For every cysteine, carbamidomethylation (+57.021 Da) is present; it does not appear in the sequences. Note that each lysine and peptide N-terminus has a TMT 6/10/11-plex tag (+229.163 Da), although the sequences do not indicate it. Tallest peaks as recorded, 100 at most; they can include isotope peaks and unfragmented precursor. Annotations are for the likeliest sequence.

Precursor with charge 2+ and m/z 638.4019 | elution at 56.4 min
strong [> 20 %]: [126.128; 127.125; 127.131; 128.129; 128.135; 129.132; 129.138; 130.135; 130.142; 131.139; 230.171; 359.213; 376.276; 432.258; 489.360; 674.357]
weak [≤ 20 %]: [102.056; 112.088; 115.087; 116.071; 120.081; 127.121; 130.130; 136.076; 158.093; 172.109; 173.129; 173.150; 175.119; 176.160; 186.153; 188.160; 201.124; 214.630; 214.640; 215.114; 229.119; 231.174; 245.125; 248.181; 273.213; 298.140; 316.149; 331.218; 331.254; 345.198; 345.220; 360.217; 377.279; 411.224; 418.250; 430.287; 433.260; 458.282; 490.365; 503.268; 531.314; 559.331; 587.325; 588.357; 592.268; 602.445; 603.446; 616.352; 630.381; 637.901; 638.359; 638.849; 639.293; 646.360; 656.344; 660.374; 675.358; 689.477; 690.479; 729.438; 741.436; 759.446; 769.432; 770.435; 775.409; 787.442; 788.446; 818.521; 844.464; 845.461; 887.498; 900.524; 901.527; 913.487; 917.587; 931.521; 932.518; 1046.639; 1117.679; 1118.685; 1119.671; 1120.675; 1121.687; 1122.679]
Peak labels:
mz,ion
376.276,y1 +K
489.360,y2 +L
602.445,y3 +I
689.477,y4 +S
818.521,y5 +E
917.587,y6 +V
359.213,b1 +E
458.282,b2 +V
587.325,b3 +E
674.357,b4 +S
787.442,b5 +I
900.524,b6 +L
656.344,b4-18
769.432,b5-18
331.218,a1
430.287,a2
559.331,a3
646.360,a4
759.446,a5
173.129,SI-28 internal
201.124,SI internal
229.119,VE internal
298.140,VES-18 internal
316.149,VES internal
102.056,imm E
230.171,cleaved tag
126.128,reporter ion
127.121,reporter ion
127.125,reporter ion
127.131,reporter ion
128.129,reporter ion
128.135,reporter ion
129.132,reporter ion
129.138,reporter ion
130.130,reporter ion
130.135,reporter ion
130.142,reporter ion
131.139,reporter ion
231.174,cleaved tag M+1
360.217,b1 M+1
377.279,y1 M+1
490.365,y2 M+1
603.446,y3 M+1
675.358,b4 M+1
690.479,y4 M+1
770.435,b5-18 M+1
788.446,b5 M+1
901.527,b6 M+1
Leading candidate: EVESILK, 0.50; EVESLIK, 0.50
Mass alone cannot separate the I and L versions.

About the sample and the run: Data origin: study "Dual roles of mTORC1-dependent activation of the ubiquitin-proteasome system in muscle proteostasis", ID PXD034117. The biological material was derived from Mus musculus. Experimental condition: material: skeletal muscle. Proteins were subjected to digestion with trypsin. MS instrument: Q Exactive HF.